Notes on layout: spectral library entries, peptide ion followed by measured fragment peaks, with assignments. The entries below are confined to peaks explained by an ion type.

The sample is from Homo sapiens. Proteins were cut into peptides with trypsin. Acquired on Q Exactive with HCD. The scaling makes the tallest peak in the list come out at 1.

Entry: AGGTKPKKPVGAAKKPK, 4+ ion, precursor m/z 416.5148
(129.066 0.129) = b2
(129.102 1.000) = y1-H2O
(169.133 0.166) = int(PV-CO)
(197.128 0.059) = int(PV)
(200.139 0.059) = int(AK)
(212.139 0.082) = int(TK-H2O)
(226.154 0.304) = y2-H2O
(230.149 0.081) = int(TK)
(244.165 0.206) = y2
(257.196 0.059) = int(KK)
(299.197 0.051) = y9+++
(354.249 0.152) = y3-H2O
(372.260 0.060) = y3
(448.289 0.243) = y9++
(511.312 0.043) = b11++
(512.331 0.210) = y10++
(531.338 0.501) = y16+++
(550.370 0.064) = int(PKKPV)
(571.392 0.050) = y5
(624.910 0.258) = y12++
(699.450 0.261) = y7
(798.522 0.057) = y8
(895.572 0.143) = y9
ID confidence: 0.99

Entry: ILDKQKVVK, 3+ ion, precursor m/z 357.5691
(84.045 0.137) = imm. Q-NH3
(84.081 0.307) = imm. K-NH3
(86.097 1.000) = imm. L/I
(129.102 0.411) = y1-H2O
(130.086 0.112) = y1-NH3
(147.113 0.163) = y1
(199.180 0.077) = a2
(246.180 0.044) = y2
(365.252 0.076) = y6++
(422.765 0.096) = y7++
(479.308 0.163) = y8++
(601.403 0.045) = y5
ID confidence: 0.99